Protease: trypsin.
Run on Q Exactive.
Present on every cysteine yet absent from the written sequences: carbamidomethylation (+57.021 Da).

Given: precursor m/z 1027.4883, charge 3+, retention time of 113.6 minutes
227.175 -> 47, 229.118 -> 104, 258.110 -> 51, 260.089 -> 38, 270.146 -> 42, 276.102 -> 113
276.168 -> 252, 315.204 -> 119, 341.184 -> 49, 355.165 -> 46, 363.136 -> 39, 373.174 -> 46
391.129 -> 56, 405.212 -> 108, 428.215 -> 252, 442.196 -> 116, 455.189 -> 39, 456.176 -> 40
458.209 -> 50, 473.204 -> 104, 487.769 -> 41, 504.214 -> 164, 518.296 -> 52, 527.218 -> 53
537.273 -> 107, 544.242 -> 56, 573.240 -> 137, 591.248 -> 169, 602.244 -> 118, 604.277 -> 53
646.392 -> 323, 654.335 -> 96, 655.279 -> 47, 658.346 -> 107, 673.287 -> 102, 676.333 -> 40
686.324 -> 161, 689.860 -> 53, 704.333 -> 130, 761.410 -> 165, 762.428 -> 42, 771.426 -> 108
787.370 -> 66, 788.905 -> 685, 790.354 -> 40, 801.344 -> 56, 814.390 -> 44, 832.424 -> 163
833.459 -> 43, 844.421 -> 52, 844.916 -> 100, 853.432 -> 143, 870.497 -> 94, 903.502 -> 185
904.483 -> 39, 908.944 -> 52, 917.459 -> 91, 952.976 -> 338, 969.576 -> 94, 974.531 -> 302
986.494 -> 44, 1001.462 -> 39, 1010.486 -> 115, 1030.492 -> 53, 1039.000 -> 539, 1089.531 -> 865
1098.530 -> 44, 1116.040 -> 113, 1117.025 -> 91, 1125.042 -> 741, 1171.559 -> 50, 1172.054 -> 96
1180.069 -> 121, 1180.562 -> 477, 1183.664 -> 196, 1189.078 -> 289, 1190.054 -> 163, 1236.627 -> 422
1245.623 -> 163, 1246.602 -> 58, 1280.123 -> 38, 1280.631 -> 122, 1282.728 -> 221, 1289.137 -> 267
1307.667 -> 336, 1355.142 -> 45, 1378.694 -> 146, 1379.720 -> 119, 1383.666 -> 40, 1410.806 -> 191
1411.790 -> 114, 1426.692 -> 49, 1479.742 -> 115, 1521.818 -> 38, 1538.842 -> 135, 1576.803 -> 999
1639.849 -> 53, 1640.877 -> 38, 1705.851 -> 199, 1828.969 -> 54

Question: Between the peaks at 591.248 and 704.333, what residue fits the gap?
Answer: Between the peaks lies a gap of 113.085, matching leucine or isoleucine (L/I), for which the residue mass is 113.084.

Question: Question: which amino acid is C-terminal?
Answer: Arginine (R).

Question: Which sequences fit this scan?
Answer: LDSGMSLQATGDAQEPTAAFDAAADKLETR [secure, 99%]

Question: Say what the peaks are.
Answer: y2 (276.168), y3 (405.212), y4 (518.296), y5 (646.392), y6 (761.410), y8 (903.502), y9 (974.531), y9^2+ (487.769), y11 (1236.627), y12 (1307.667), y12^2+ (654.335), y13 (1378.694), y13^2+ (689.860), y14 (1479.742), y15 (1576.803), y15^2+ (788.905), y16 (1705.851), y16^2+ (853.432), y17^2+ (917.459), y18^2+ (952.976), y19^2+ (1010.486), y20^2+ (1039.000), y21^2+ (1089.531), y22^2+ (1125.042), y23^2+ (1189.078), y24^2+ (1245.623), y25^2+ (1289.137), y28^2+ (1426.692), b2 (229.118), b4 (373.174), b5 (504.214), b6 (591.248), b7 (704.333), y16-H2O^2+ (844.421), y16-NH3^2+ (844.916), y17-NH3^2+ (908.944), y20-NH3^2+ (1030.492), y22-H2O^2+ (1116.040), y23-H2O^2+ (1180.069), y23-NH3^2+ (1180.562), y25-H2O^2+ (1280.123), y25-NH3^2+ (1280.631), b4-H2O (355.165), b6-H2O (573.240), b7-H2O (686.324), b8-H2O (814.390), a7 (676.333), int QE (258.110), int DSG (260.089), int PTA (270.146), int SGM (276.102), int PTAA (341.184), int SGMS (363.136), int DSGM (391.129)